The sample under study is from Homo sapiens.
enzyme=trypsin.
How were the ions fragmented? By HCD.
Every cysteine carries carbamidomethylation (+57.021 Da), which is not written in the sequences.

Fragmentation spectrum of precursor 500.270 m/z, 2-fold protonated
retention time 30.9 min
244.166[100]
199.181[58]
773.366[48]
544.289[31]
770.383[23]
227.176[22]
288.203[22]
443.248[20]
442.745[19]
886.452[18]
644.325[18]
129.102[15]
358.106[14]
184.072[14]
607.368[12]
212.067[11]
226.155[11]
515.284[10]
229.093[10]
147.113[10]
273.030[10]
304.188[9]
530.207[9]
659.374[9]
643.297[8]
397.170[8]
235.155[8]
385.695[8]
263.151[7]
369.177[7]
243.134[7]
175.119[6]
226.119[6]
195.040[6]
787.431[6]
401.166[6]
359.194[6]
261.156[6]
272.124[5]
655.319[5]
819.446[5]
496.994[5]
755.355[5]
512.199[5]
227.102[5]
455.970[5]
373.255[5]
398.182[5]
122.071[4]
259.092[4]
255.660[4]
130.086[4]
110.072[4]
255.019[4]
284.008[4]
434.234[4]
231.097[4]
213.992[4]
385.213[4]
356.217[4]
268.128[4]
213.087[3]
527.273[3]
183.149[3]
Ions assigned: 244.166 [y2]; 199.181 [a2]; 773.366 [y7]; 227.176 [b2]; 886.452 [y8]; 644.325 [y6]; 129.102 [y1-H2O]; 226.155 [y2-H2O]; 515.284 [y5]; 147.113 [y1]; 369.177 [int. GVDP]; 243.134 [int. LQ[+0.9840]]; 401.166 [int. EGVD]; 359.194 [y3]; 272.124 [int. GVD]; 755.355 [y7-H2O]; 259.092 [int. Q[+0.9840]E]; 130.086 [y1-NH3]; 231.097 [int. Q[+0.9840]E-CO]; 356.217 [b3]; 213.087 [int. DP]
Match: ILQ[+0.9840]EGVDPK
Estimated confidence: 99%
Modified residues: deamidation on Q3
Elemental formula: C44H74N10O16
Matched intensity: 50%
From protein: Trifunctional enzyme subunit alpha, mitochondrial (HADHA, P40939)
Protein positions: 561-569
Protein's organism: Homo sapiens